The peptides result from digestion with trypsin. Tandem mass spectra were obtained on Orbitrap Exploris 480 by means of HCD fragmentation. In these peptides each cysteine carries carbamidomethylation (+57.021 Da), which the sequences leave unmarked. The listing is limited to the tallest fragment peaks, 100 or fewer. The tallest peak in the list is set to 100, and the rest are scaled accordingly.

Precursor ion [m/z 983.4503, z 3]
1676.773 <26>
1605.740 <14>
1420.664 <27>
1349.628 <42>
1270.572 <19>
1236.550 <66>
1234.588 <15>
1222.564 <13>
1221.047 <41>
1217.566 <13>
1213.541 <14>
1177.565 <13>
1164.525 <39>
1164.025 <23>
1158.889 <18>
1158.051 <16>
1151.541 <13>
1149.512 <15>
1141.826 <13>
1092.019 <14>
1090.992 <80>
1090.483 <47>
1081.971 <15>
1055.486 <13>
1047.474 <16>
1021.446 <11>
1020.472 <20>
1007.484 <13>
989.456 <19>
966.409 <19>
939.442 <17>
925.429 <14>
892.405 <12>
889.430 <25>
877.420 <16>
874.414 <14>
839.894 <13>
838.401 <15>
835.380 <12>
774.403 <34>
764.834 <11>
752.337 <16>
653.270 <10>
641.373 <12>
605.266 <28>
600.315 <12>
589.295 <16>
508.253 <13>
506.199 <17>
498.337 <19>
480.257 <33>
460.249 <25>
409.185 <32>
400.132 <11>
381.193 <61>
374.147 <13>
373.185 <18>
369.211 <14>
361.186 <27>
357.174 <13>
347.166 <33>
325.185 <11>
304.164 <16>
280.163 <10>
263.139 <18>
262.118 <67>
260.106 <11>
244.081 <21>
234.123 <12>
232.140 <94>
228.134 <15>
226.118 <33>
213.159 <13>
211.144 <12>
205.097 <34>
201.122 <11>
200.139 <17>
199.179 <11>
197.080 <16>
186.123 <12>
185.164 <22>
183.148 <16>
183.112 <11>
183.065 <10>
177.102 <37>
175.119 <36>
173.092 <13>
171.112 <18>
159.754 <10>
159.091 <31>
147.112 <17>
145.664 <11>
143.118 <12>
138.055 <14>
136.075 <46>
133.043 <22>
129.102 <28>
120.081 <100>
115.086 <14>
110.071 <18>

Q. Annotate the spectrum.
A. 175.12 (y1 +R) | 232.14 (y2 +G) | 347.17 (y3 +N(+0.98)) | 460.25 (y4 +L) | 589.30 (y5 +E) | 774.40 (y7 +GK) | 889.43 (y8 +D) | 1020.47 (y9 +M) | 1149.51 (y10 +E) | 1236.55 (y11 +S) | 1349.63 (y12 +I) | 1420.66 (y13 +A) | 1605.74 (y15 +NA) | 1676.77 (y16 +A) | 874.41 (y17++ +A) | 989.46 (y19++ +ET) | 1090.48 (y21++ +SD) | 1164.03 (y22++ +F) | 1221.05 (y23++ +N) | 1270.57 (y24++ +V) | 205.10 (b2 +GF) | 262.12 (b3 +G) | 409.19 (b4 +F) | 508.25 (b5 +V) | 1081.97 (y21-NH3++) | 605.27 (b6-NH3) | 752.34 (b7-NH3) | 177.10 (a2) | 234.12 (a3) | 381.19 (a4) | 480.26 (a5) | 173.09 (internal-TA) | 183.11 (internal-IS-H2O) | 186.12 (internal-GK) | 201.12 (internal-IS) | 304.16 (internal-GFV) | 361.19 (internal-FVN) | 120.08 (imm. F) | 1090.99 (y21++ M+1) | 1164.53 (y22++ M+1)

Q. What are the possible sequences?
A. GFGFVNFSDETAANAAISEMDGKELN(+0.98)GR
Confidence: 0.99
Competing matches: none

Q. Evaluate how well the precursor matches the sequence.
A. The computed m/z is 983.4504; the error is therefore -0.1 ppm.